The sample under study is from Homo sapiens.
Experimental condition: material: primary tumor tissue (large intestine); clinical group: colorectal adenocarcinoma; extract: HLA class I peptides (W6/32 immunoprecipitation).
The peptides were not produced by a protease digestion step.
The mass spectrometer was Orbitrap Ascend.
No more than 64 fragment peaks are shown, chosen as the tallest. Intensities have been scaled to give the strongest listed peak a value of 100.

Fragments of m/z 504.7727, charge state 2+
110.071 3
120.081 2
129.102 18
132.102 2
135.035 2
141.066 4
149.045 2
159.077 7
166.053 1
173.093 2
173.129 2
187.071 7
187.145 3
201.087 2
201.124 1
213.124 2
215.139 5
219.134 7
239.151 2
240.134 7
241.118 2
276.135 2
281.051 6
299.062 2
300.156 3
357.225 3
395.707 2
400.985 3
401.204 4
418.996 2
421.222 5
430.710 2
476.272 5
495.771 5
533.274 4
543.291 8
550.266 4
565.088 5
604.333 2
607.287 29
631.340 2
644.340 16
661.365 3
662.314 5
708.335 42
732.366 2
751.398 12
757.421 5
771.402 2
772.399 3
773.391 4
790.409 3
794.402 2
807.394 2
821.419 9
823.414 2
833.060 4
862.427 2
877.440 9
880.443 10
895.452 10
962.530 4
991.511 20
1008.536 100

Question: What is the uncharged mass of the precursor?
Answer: 1007.531 Da; that is (m/z − 1.00728) times 2.

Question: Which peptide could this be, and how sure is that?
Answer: KEFQKESL
Assignment confidence: confident
Alternatives: nothing close

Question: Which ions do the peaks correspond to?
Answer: 120.08 is immonium F; 132.10 is y1+; 201.12 is y2-H2O+; 219.13 is y2+; 240.13 is b2-H2O+; 241.12 is b2-NH3+; 395.71 is b6++; 430.71 is b7-NH3++; 476.27 is y4+; 495.77 is precursor-H2O++; 533.27 is b4+; 604.33 is y5+; 644.34 is b5-NH3+; 661.37 is b5+; 751.40 is y6+; 772.40 is b6-H2O+; 773.39 is b6-NH3+; 790.41 is b6+; 862.43 is y7-H2O+; 877.44 is b7+; 880.44 is y7+; 1008.54 is precursor+
Further peaks fit a co-eluting peptide: GEITGEVRM(+15.99) (2+, m/z 504.25): 166.05 is y1+; 187.07 is b2+; 300.16 is b3+; 401.20 is b4+; 421.22 is y3+; 550.27 is y4+; 607.29 is y5+; 708.34 is y6+; 821.42 is y7+